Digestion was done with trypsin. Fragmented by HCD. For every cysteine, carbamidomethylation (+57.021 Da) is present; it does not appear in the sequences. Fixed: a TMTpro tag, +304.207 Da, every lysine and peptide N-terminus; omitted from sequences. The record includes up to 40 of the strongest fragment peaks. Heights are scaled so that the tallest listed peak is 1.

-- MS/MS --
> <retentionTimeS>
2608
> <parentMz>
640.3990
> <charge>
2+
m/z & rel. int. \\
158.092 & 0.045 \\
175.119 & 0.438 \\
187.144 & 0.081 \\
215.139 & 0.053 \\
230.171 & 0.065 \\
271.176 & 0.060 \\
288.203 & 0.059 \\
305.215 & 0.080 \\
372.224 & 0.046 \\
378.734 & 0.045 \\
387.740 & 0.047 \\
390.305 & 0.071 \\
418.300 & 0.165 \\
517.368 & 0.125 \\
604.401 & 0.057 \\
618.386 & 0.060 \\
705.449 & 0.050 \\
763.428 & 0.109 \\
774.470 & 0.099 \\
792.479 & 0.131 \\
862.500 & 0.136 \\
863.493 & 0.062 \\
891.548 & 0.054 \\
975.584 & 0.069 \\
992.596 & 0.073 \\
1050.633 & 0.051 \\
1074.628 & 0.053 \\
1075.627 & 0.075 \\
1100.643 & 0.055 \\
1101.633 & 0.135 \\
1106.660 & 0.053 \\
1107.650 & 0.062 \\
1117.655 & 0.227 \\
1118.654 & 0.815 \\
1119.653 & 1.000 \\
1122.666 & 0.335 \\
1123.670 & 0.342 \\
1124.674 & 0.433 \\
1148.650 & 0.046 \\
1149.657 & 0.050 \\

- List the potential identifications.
  LVSTSVTIR, probability 0.99

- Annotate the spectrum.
  158.092	y1-NH3
175.119	y1
271.176	y2-NH3
288.203	y2
305.215	tag ion
372.224	y3-NH3
390.305	a1
418.300	b1
517.368	b2
604.401	b3
705.449	b4
763.428	y7
774.470	b5-H2O
792.479	b5
862.500	y8
891.548	b6
992.596	b7

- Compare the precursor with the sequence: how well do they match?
  Referenced to the computed m/z of 640.3989, the error is +0.2 ppm.

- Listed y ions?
  y1, y2, y7 and y8.